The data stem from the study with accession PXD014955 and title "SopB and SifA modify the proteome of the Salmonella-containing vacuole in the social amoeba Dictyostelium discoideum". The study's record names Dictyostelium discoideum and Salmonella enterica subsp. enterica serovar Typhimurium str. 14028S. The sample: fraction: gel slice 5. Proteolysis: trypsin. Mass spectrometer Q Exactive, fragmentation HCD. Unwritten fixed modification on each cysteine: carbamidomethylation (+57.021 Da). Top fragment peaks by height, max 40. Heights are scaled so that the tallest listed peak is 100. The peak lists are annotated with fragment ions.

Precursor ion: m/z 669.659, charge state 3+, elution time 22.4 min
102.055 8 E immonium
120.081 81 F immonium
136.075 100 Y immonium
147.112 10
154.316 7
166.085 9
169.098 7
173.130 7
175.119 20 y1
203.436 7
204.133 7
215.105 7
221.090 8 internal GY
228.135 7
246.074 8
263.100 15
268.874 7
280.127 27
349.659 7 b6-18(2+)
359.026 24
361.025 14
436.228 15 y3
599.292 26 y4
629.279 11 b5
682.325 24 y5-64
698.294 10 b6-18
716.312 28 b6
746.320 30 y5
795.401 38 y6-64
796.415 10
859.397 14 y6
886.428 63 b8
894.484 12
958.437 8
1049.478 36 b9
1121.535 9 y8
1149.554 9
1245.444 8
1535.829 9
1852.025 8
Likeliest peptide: RDDLESLGYVLM[+15.9949]YFNR (prob. 99%)
Modified residues: oxidation on M12; Monoisotopic mass: 2005.9568 Da; Share of listed intensity explained: 70%; Cleavages seen: 9 of 15; Protein match: Casein kinase I (cak1-1, Q556Y4); Organism: Dictyostelium discoideum; Residues the ladder does not order: R1-E5, L7-G8, F14-N15